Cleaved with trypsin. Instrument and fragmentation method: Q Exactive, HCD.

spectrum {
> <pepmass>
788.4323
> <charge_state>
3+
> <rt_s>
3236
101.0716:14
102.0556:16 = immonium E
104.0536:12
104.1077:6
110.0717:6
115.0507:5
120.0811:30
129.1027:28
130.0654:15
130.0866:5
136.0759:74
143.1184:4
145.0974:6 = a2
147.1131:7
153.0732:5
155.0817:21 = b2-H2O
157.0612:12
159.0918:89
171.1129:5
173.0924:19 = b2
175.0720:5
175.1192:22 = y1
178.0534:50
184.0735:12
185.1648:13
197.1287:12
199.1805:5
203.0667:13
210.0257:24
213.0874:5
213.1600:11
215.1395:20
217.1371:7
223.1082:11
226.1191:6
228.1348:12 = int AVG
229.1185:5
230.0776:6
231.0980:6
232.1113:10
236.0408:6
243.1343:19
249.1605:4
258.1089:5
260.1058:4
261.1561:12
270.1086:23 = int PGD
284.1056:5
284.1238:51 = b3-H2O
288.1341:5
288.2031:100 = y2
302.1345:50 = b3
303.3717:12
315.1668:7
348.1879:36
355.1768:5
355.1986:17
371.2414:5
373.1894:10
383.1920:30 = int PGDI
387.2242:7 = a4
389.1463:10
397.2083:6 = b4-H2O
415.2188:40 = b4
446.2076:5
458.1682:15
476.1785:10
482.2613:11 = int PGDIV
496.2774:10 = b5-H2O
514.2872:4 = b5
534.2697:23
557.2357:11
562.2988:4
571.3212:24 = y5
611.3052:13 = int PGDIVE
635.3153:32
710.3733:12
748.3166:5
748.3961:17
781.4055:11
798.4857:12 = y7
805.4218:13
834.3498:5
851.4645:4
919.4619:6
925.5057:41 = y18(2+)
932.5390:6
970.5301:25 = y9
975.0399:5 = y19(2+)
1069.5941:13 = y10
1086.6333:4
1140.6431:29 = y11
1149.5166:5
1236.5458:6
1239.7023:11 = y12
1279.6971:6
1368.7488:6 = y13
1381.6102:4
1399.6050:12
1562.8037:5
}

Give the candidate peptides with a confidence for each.
ATELVPGDIVEVAVGDKVPADIR
Chance of being right: 99%

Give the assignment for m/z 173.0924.
m/z: 173.0924 | Ion: b2 | Description: the first 2 residues (AT), charge 1+

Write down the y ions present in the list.
y1, y2, y5, y7, y9, y10, y11, y12, y13, y18 and y19.

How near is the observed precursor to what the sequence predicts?
theoretical_mz=788.4321; error=+0.3 ppm.